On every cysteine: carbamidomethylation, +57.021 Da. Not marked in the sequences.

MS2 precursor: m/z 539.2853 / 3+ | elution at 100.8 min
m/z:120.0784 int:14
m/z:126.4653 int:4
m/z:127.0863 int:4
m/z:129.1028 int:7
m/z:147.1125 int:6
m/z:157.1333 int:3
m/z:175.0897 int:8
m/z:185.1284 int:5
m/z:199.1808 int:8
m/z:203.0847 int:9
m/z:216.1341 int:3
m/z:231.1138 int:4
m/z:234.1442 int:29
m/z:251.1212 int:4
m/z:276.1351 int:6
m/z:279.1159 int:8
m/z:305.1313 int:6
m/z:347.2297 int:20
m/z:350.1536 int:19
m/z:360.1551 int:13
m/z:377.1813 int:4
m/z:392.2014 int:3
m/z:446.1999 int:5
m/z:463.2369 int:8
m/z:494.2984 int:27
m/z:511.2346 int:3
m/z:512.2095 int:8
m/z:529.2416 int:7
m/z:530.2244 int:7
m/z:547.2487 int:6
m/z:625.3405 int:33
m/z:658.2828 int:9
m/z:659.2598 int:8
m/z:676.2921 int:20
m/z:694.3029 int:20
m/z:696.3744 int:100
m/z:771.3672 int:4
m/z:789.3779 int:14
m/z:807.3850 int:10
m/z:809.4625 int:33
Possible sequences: {"QFTSTELIAMFLSK": "99%"}
Modified residues: none
Formula: C74H118N16O22S
Calculated monoisotopic mass: 1614.8327 Da
Cleavages seen: 10 of 13
Taxon: Sordaria macrospora
Measured neutral mass: 1614.834 Da
Labelled peaks: immonium F = 120.0784, y1-H2O = 129.1028, y1 = 147.1125, internal IA-CO = 157.1333, internal AM-CO = 175.0897, internal IA = 185.1284, internal AM = 203.0847, y2-H2O = 216.1341, y2 = 234.1442, internal MF-CO = 251.1212, b2 = 276.1351, internal MF = 279.1159, y3 = 347.2297, internal AMF = 350.1536, b3-NH3 = 360.1551, b3 = 377.1813, internal MFL = 392.2014, b4-H2O = 446.1999, internal IAMF = 463.2369, y4 = 494.2984, b5-H2O = 547.2487, y5 = 625.3405, b6-H2O = 676.2921, b6 = 694.3029, y6 = 696.3744, b7-H2O = 789.3779, b7 = 807.3850, y7 = 809.4625

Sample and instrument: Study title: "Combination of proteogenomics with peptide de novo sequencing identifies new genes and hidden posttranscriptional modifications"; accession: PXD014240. The sample derives from Sordaria macrospora. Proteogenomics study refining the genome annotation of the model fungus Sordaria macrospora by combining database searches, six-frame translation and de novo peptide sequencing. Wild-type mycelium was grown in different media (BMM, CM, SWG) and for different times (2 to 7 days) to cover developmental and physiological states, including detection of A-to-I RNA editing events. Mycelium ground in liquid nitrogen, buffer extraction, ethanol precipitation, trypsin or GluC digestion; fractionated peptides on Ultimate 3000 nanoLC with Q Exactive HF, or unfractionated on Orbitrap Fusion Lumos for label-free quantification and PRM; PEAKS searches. Sample conditions: strain: R19027 (wild type); genotype: wild type; genome: PRJNA391581; material: mycelium; time: 7 days; medium: BMM liquid medium; method: trypsin digestion, pH 8. Proteolytic enzyme: trypsin.